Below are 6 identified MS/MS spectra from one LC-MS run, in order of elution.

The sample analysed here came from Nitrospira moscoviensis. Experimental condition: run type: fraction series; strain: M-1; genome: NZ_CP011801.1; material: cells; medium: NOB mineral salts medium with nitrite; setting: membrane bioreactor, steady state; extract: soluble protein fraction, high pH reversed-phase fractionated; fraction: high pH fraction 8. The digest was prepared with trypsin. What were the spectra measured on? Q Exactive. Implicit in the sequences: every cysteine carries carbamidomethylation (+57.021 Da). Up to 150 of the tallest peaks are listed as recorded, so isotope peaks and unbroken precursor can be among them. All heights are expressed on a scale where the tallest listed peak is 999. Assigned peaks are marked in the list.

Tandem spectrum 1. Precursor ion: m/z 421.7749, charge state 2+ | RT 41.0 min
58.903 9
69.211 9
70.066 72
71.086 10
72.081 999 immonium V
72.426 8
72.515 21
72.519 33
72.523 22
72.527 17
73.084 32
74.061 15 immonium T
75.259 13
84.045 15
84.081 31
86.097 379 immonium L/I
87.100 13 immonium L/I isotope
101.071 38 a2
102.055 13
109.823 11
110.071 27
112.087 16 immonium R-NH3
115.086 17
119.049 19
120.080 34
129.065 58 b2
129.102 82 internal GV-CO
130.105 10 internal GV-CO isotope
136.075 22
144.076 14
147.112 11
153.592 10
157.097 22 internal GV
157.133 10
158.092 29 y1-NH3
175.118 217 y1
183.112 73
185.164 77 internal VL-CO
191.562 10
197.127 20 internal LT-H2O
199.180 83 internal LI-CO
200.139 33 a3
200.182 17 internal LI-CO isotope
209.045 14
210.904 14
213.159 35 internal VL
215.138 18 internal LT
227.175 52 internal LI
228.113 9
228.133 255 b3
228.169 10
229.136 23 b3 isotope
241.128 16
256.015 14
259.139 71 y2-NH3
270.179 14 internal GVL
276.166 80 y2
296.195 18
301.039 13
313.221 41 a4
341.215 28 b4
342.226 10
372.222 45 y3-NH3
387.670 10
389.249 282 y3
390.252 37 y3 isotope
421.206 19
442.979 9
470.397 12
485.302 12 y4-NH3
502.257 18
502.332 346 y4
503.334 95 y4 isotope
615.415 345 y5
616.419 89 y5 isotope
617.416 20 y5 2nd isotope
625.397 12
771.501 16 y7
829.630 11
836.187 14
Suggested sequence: AGVLILTR
Posterior probability: 0.99
Other contenders: none
Chemical formula: C38H71N11O10 | Theoretical neutral mass: 841.5385 Da | Bonds covered: 7 of 7 | Taxon: Nitrospira moscoviensis

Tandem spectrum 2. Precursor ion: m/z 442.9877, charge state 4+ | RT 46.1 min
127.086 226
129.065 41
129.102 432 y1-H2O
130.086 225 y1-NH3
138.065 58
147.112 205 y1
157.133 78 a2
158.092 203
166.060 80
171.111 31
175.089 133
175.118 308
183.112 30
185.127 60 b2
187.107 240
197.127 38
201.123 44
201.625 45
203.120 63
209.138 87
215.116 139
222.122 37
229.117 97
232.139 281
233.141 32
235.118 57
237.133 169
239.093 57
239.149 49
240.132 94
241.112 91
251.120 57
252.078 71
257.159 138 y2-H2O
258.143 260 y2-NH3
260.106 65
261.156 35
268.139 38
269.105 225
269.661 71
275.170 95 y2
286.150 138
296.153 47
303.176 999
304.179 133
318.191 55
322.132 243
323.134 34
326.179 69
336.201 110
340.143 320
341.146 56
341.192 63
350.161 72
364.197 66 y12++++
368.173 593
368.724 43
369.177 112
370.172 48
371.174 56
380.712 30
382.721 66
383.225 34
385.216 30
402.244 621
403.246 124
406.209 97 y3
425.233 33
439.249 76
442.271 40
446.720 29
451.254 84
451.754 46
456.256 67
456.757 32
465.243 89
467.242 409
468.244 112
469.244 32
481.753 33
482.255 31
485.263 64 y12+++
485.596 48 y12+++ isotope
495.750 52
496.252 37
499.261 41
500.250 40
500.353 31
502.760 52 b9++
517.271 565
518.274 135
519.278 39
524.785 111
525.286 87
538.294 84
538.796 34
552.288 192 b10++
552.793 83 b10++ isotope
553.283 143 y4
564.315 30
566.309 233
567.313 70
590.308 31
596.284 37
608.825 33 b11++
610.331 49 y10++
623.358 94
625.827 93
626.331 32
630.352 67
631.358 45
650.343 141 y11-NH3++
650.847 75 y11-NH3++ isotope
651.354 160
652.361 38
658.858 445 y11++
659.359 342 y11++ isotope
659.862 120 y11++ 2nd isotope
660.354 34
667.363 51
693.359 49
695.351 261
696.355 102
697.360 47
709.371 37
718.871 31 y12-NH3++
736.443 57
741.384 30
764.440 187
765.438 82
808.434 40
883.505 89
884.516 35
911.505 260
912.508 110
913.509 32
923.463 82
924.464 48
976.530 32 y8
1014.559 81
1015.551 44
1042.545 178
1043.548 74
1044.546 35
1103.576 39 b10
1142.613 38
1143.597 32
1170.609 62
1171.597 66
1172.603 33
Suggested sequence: IAMHPSRPNVLFMQK
Posterior probability: 0.99
Other contenders: none
Chemical formula: C79H129N23O19S2 | Theoretical neutral mass: 1767.9277 Da | Bonds covered: 11 of 14 | Taxon: Nitrospira moscoviensis

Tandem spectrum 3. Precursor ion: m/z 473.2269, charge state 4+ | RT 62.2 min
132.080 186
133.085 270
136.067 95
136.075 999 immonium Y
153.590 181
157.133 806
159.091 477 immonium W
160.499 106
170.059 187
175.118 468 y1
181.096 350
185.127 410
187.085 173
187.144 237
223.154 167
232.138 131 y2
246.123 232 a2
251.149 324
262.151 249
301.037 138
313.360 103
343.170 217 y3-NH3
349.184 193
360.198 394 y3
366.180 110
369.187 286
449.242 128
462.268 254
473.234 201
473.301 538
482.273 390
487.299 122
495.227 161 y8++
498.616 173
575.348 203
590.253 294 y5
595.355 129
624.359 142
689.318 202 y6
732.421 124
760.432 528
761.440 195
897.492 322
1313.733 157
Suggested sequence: SWYLHLTHYVDDQGR
Posterior probability: 0.90
Other contenders: none
Chemical formula: C86H120N24O25 | Theoretical neutral mass: 1888.8856 Da | Bonds covered: 6 of 14 | Taxon: Nitrospira moscoviensis

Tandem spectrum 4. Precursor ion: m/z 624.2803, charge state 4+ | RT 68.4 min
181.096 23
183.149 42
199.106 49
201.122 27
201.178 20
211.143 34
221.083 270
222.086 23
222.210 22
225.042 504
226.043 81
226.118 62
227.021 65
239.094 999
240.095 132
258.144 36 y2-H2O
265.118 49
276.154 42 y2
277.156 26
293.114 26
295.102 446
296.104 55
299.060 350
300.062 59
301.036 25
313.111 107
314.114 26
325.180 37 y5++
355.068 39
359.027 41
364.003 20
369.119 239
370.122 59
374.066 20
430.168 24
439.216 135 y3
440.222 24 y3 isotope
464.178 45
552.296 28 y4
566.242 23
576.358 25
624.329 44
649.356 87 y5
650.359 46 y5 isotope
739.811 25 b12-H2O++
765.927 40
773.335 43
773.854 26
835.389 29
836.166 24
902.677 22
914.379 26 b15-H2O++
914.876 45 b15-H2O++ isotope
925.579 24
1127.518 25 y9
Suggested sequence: EGDPTYYKEFHEYADPIYEK
Posterior probability: 0.90
Other contenders: none
Chemical formula: C116H156N24O38 | Theoretical neutral mass: 2493.1012 Da | Bonds covered: 5 of 19 | Taxon: Nitrospira moscoviensis

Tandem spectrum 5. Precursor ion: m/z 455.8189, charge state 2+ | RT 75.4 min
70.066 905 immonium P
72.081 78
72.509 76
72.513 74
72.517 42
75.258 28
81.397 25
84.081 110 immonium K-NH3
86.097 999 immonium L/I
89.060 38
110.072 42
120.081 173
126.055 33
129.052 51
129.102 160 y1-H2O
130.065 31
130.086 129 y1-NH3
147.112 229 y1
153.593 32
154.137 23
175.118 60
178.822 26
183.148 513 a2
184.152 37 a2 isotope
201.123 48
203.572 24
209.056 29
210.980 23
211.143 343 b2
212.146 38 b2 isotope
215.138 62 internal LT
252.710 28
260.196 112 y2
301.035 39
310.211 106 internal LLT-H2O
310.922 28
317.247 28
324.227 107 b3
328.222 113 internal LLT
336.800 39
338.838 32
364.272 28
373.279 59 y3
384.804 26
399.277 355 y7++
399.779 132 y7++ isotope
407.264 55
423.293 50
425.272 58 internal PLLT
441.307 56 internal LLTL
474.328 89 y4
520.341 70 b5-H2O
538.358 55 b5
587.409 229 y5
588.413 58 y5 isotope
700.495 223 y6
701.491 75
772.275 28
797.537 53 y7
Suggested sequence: LPLLTLLK
Posterior probability: 0.99
Other contenders: none
Chemical formula: C45H83N9O10 | Theoretical neutral mass: 909.6263 Da | Bonds covered: 7 of 7 | Taxon: Nitrospira moscoviensis

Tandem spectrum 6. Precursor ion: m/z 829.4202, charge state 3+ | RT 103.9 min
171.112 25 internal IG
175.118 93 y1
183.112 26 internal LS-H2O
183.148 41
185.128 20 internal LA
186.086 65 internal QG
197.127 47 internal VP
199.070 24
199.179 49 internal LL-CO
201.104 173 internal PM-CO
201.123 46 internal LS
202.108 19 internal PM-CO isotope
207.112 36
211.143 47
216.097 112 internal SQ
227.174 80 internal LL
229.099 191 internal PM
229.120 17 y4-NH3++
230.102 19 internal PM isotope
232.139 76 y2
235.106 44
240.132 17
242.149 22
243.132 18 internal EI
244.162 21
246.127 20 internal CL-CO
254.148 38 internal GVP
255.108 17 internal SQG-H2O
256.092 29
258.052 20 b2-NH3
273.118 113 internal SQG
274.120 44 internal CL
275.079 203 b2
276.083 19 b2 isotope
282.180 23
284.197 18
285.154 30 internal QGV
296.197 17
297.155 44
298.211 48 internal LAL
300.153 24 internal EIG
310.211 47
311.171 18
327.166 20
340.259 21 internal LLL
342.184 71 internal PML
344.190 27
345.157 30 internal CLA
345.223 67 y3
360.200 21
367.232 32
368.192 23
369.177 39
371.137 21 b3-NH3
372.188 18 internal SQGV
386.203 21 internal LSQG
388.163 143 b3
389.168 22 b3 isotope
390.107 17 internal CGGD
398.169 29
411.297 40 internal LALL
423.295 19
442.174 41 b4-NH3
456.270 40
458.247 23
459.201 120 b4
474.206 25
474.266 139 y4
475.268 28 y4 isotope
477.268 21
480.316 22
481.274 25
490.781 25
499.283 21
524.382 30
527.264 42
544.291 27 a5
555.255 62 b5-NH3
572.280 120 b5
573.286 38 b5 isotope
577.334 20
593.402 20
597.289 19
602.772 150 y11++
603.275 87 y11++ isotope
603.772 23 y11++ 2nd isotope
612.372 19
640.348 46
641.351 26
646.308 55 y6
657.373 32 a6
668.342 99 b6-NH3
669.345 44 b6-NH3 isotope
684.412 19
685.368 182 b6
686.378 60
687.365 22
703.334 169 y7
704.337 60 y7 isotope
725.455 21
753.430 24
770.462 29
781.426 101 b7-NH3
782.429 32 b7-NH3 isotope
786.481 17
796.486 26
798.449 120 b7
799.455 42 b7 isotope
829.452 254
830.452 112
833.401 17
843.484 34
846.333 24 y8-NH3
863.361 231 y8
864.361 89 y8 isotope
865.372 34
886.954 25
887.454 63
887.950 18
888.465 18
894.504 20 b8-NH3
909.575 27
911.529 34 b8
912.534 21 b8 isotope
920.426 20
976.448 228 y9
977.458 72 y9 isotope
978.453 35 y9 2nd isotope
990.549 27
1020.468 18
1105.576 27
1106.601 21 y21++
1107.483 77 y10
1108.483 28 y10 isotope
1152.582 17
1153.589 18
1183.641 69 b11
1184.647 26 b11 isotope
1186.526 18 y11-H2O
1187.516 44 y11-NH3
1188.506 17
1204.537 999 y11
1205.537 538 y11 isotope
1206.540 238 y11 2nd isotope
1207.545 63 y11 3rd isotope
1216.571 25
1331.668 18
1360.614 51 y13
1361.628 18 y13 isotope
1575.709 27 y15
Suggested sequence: NCLALLLLSQGVPMLCGGDEIGR
Posterior probability: 0.99
Other contenders: none
Chemical formula: C105H180N30O33S3 | Theoretical neutral mass: 2485.2491 Da | Bonds covered: 19 of 22 | Taxon: Nitrospira moscoviensis